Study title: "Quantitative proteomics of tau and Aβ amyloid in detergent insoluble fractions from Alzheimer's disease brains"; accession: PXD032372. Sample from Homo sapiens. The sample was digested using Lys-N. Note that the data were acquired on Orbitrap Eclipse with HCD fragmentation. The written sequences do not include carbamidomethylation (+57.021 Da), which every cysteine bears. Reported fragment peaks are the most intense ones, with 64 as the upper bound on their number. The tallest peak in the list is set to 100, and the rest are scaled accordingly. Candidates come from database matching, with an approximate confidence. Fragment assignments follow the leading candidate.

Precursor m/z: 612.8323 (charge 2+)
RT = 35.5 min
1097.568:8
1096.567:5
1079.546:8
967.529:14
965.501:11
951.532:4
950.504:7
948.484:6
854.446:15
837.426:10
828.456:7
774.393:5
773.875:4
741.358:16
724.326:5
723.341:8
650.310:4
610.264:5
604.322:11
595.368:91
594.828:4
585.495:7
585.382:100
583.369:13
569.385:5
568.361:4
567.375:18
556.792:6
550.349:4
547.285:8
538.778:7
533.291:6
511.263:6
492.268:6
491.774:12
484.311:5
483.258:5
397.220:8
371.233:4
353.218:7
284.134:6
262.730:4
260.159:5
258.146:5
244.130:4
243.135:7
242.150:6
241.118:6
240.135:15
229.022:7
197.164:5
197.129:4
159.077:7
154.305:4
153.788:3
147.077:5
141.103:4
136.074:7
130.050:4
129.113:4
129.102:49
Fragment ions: y2 (260.159); y3 (397.220); y4 (511.263); y6 (741.358); y7 (854.446); y8 (967.529); y9 (1096.567); b2 (258.146); b3 (371.233); b4 (484.311); b7 (828.456); b8 (965.501); b8++ (483.258); b9++ (547.285); y2-H2O (242.150); y2-NH3 (243.135); y6-H2O (723.341); y6-NH3 (724.326); y7-NH3 (837.426); y8-NH3 (950.504); y9-NH3 (1079.546); b2-H2O (240.135); b2-NH3 (241.118); b3-H2O (353.218); b8-NH3 (948.484); b9-NH3++ (538.778); precursor-NH3++ (604.322)
Assignment: KELLTENHQL - 99%
Modifications: none; Elemental formula: C53H89N15O18; Calculated mass: 1223.6510 Da; Error: -0.8 ppm; Explained intensity: 34%; Bond coverage: 8 of 9; Protein's organism: Homo sapiens; Measured neutral mass: 1223.650 Da; Order taken from the database: T5-E6